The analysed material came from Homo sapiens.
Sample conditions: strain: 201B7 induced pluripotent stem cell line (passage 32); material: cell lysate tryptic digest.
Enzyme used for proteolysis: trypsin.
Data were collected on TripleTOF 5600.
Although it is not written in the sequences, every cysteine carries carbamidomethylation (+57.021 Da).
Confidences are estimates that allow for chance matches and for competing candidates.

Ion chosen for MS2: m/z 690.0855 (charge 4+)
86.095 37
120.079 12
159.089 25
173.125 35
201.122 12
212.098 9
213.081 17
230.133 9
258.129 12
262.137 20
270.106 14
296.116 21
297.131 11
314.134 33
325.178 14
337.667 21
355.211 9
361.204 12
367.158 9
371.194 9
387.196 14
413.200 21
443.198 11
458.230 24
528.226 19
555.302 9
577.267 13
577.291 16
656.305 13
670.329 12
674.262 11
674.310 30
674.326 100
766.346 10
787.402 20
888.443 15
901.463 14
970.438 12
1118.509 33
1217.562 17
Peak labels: 262.137 y2, 361.204 y3, 577.267 y5, 674.326 y6, 337.667 y6++, 787.402 y7, 1118.509 y10, 1217.562 y11, 201.122 b2, 387.196 b3, 458.230 b4, 173.125 a2, 270.106 internal GPD, 413.200 internal PSEV, 528.226 internal PSEVD, 86.095 imm L/I, 120.079 imm F, 159.089 imm W
Putative peptide: SIWAFGPDATGPNILVDDTLPSEVDK 0.90
Modifications: none
Molecular formula: C124H189N29O42
Calculated monoisotopic mass: 2756.3545 Da
Share of listed intensity explained: 60%
Bond coverage: 10 of 25
Species: Homo sapiens
Measured neutral mass: 2756.313 Da
Residues the ladder does not order: S1-I2, F5-L15, D17-T19, S22-E23, D25-K26